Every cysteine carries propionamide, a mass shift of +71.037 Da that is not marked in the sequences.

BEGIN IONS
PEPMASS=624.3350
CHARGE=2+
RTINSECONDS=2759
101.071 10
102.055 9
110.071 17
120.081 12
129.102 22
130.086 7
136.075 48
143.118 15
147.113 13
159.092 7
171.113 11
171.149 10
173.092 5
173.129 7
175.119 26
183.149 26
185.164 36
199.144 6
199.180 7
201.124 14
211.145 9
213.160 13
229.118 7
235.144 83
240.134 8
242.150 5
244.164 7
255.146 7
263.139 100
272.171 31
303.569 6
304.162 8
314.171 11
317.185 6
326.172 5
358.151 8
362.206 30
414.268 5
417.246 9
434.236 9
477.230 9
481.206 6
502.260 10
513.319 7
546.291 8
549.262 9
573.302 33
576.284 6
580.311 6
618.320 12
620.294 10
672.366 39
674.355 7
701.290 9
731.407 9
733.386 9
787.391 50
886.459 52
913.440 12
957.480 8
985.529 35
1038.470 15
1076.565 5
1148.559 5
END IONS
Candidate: VYVVDVATEPR
How sure: 0.99
PTMs: none | Chemical formula: C56H90N14O18 | Calculated mass: 1246.6558 Da | Precursor mass error: -0.2 ppm | Intensity explained: 59% | Bonds covered: 8 of 10 | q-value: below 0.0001 | Neutral mass: 1246.655 Da | Order taken from the database: V1-Y2, T8-E9
Identified fragments:
Imm-E 102.055
Imm-Y 136.075
VA-28 internal 143.118
VA internal 171.113
VV-28 internal 171.149
AT internal 173.092
y1 175.119
VV internal 199.144
a2 235.144
y2-17 255.146
b2 263.139
y2 272.171
VVD internal 314.171
b3 362.206
YVVD internal 477.230
y4 502.260
y5 573.302
y6 672.366
y7 787.391
y8 886.459
y9 985.529

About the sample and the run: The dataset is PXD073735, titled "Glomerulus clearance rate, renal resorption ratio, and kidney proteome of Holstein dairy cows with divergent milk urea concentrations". The sample comes from Bos taurus. Conditions of this sample: strain: German Holstein; material: kidney cortex and medulla; medium: total mixed ration, 15% crude protein. For digestion, trypsin was used. Spectrometer: Q Exactive HF.